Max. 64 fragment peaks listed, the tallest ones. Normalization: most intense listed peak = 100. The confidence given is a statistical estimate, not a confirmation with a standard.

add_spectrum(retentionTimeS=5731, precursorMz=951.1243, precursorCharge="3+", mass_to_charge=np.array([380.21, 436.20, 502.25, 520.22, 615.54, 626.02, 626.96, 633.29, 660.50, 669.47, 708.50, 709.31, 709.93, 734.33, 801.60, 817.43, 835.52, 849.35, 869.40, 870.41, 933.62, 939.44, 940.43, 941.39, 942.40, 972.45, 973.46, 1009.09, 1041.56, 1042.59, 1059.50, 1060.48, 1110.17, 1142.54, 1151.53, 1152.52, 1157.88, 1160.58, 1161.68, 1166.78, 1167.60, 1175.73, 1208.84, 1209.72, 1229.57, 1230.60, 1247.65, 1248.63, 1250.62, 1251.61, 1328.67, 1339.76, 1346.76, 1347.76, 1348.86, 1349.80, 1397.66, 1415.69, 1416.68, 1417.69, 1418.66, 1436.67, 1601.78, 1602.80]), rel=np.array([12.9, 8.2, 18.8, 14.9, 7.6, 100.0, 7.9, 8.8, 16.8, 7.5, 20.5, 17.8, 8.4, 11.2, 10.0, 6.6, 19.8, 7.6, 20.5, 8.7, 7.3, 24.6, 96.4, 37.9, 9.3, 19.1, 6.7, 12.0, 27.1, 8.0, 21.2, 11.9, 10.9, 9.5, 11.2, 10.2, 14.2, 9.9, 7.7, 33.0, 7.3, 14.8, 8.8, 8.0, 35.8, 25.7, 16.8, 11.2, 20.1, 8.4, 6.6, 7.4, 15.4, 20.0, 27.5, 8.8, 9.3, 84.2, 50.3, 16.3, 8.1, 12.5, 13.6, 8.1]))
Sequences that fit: none found

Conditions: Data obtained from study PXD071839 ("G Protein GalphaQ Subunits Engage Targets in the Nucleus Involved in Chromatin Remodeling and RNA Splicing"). Sample organism: Homo sapiens. Experimental condition: strain: HEK293A; material: cells; extract: streptavidin pulldown of biotinylated proteins; multiplexed conditions: Galphaq(Q209L)-TurboID, Galphaq(wild type)-TurboID, TurboID-CaaX control. Protein cleavage by trypsin. Spectra from Orbitrap Fusion, fragmentation method CID. Fragment m/z values are accurate only to about 0.5.